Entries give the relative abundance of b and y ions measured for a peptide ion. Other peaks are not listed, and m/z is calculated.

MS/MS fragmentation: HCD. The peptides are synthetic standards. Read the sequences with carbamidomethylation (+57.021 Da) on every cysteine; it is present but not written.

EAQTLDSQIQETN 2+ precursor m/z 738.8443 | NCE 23
-----
picco 133.061: 61 y1
picco 234.108: 100 y2
picco 329.146: 20 b3
picco 363.151: 29 y3
picco 430.193: 12 b4
picco 491.210: 63 y4
picco 543.277: 38 b5
picco 604.294: 26 y5
picco 658.304: 26 b6
picco 745.336: 13 b7
picco 819.384: 25 y7
picco 873.395: 31 b8
picco 934.411: 21 y8
picco 986.479: 73 b9
picco 1047.495: 14 y9
picco 1114.537: 32 b10
picco 1148.543: 11 y10
picco 1243.580: 36 b11
-----

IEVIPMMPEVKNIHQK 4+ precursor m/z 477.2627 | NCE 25
-----
picco 147.113: 4 y1
picco 243.134: 7 b2
picco 342.202: 12 b3
picco 364.877: 24 y9+++
picco 433.764: 4 y7++
picco 455.286: 12 b4
picco 484.588: 22 y12+++
picco 546.812: 100 y9++
picco 552.339: 10 b5
picco 612.332: 16 y10++
picco 677.852: 4 y11++
picco 683.380: 17 b6
picco 726.379: 27 y12++
picco 782.921: 3 y13++
picco 866.521: 2 y7
-----

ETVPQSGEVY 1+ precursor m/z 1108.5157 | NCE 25
-----
picco 231.098: 1 b2
picco 281.150: 1 y2
picco 330.166: 1 b3
picco 427.219: 1 b4
picco 554.246: 2 y5
picco 555.277: 3 b5
picco 642.309: 3 b6
picco 682.304: 1 y6
picco 699.331: 2 b7
picco 779.357: 100 y7
picco 828.373: 10 b8
picco 878.425: 5 y8
picco 927.442: 13 b9
picco 979.473: 1 y9
-----

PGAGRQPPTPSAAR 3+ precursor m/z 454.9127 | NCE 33
-----
picco 155.081: 19 b2
picco 175.119: 19 y1
picco 226.119: 8 b3
picco 251.143: 20 y5++
picco 284.154: 12 b6++
picco 332.680: 20 b7++
picco 381.206: 8 b8++
picco 398.719: 5 y8++
picco 404.225: 12 y4
picco 431.730: 8 b9++
picco 439.241: 5 b5
picco 501.278: 62 y5
picco 567.300: 13 b6
picco 602.326: 10 y6
picco 604.828: 21 y12++
picco 633.339: 100 y13++
picco 699.378: 14 y7
picco 796.431: 6 y8
-----

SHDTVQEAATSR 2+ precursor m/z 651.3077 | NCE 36
-----
picco 175.119: 9 y1
picco 225.098: 100 b2
picco 262.151: 4 y2
picco 340.125: 31 b3
picco 363.199: 4 y3
picco 434.236: 7 y4
picco 441.173: 16 b4
picco 505.273: 21 y5
picco 540.241: 5 b5
picco 607.792: 10 y11++
picco 634.315: 16 y6
picco 668.300: 3 b6
picco 762.374: 40 y7
picco 797.342: 2 b7
picco 861.442: 24 y8
picco 868.380: 1 b8
picco 939.417: 1 b9
picco 962.490: 41 y9
picco 1077.517: 71 y10
-----

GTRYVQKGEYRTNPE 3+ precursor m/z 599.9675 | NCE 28
-----
picco 148.060: 1 y1
picco 159.076: 2 b2
picco 245.113: 100 y2
picco 289.158: 2 b5++
picco 315.178: 4 b3
picco 353.188: 6 b6++
picco 359.156: 2 y3
picco 417.235: 9 b7++
picco 445.746: 14 b8++
picco 478.241: 4 b4
picco 483.220: 4 y8++
picco 510.267: 21 b9++
picco 547.267: 19 y9++
picco 577.309: 31 b5
picco 591.799: 2 b10++
picco 611.297: 3 y10++
picco 616.305: 5 y5
picco 660.831: 1 y11++
picco 669.849: 5 b11++
picco 705.368: 48 b6
picco 720.373: 3 b12++
picco 742.362: 3 y12++
picco 777.395: 90 b13++
picco 779.368: 17 y6
picco 833.463: 10 b7
picco 908.411: 9 y7
picco 965.432: 49 y8
picco 1019.527: 1 b9
picco 1093.527: 8 y9
-----

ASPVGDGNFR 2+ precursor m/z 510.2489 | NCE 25
-----
picco 159.076: 4 b2
picco 175.119: 1 y1
picco 256.129: 1 b3
picco 355.198: 2 b4
picco 412.219: 1 b5
picco 431.214: 100 y8++
picco 474.730: 4 y9++
picco 493.252: 3 y4
picco 608.279: 2 y5
picco 665.300: 19 y6
picco 764.369: 5 y7
picco 861.421: 7 y8
-----

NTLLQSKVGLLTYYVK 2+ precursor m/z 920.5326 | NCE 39
-----
picco 147.113: 58 y1
picco 216.098: 100 b2
picco 246.181: 22 y2
picco 329.182: 56 b3
picco 409.245: 14 y3
picco 442.266: 13 b4
picco 572.308: 11 y4
picco 673.356: 23 y5
picco 786.440: 10 y6
picco 884.520: 15 b8
picco 956.545: 20 y8
picco 1270.741: 9 y11
-----

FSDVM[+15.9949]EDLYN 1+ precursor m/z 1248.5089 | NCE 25
-----
picco 296.124: 4 y2
picco 350.135: 7 b3
picco 449.203: 6 b4
picco 653.278: 7 y5
picco 725.281: 26 b6
picco 800.313: 20 y6
picco 840.308: 77 b7
picco 953.392: 100 b8
picco 1116.455: 75 b9
-----

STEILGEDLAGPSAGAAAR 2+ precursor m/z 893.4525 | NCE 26
-----
picco 175.119: 15 y1
picco 189.087: 5 b2
picco 317.193: 6 y3
picco 318.130: 43 b3
picco 431.214: 42 b4
picco 445.252: 7 y5
picco 516.289: 8 y6
picco 544.298: 15 b5
picco 700.374: 30 y8
picco 757.395: 100 y9
picco 828.432: 54 y10
picco 845.389: 15 b8
picco 941.516: 26 y11
picco 958.473: 8 b9
picco 1029.510: 11 b10
picco 1056.543: 25 y12
picco 1185.586: 19 y13
picco 1242.607: 62 y14
picco 1355.691: 21 y15
-----

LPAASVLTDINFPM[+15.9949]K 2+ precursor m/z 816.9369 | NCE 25
-----
picco 147.113: 6 y1
picco 211.144: 25 b2
picco 282.181: 30 b3
picco 294.148: 5 y2
picco 353.218: 42 b4
picco 391.201: 100 y3
picco 440.250: 24 b5
picco 538.269: 23 y4
picco 539.319: 56 b6
picco 652.312: 19 y5
picco 652.403: 32 b7
picco 711.869: 1 y13++
picco 753.451: 9 b8
picco 760.395: 89 y14++
picco 765.396: 23 y6
picco 868.477: 21 b9
picco 880.423: 34 y7
picco 981.471: 76 y8
picco 1094.555: 89 y9
picco 1193.623: 29 y10
picco 1242.673: 23 b12
picco 1280.656: 41 y11
picco 1351.693: 16 y12
picco 1422.730: 19 y13
-----

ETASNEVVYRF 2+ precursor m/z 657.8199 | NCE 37
-----
picco 166.086: 3 y1
picco 231.098: 13 b2
picco 302.135: 4 b3
picco 322.187: 27 y2
picco 389.167: 1 b4
picco 485.251: 55 y3
picco 503.210: 1 b5
picco 584.319: 100 y4
picco 632.252: 4 b6
picco 683.388: 85 y5
picco 731.321: 1 b7
picco 812.430: 47 y6
picco 926.473: 46 y7
picco 1013.505: 67 y8
picco 1084.542: 53 y9
picco 1185.590: 3 y10
-----

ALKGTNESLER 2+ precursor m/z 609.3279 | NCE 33
-----
picco 175.119: 9 y1
picco 185.128: 3 b2
picco 304.162: 1 y2
picco 313.223: 1 b3
picco 370.245: 4 b4
picco 417.246: 1 y3
picco 471.293: 2 b5
picco 504.278: 7 y4
picco 517.267: 72 y9++
picco 573.809: 9 y10++
picco 633.320: 6 y5
picco 747.363: 11 y6
picco 848.411: 16 y7
picco 905.432: 100 y8
picco 1033.527: 26 y9
-----

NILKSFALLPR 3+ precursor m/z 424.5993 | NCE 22
-----
picco 136.589: 2 y2++
picco 175.119: 4 y1
picco 193.132: 4 y3++
picco 228.134: 17 b2
picco 249.674: 7 y4++
picco 272.172: 51 y2
picco 285.192: 3 y5++
picco 341.218: 2 b3
picco 385.256: 46 y3
picco 387.729: 1 b7++
picco 466.290: 11 y8++
picco 498.340: 38 y4
picco 522.832: 100 y9++
picco 569.377: 13 y5
picco 579.374: 10 y10++
picco 703.414: 4 b6
picco 716.445: 5 y6
picco 774.451: 14 b7
picco 803.477: 33 y7
picco 887.535: 9 b8
-----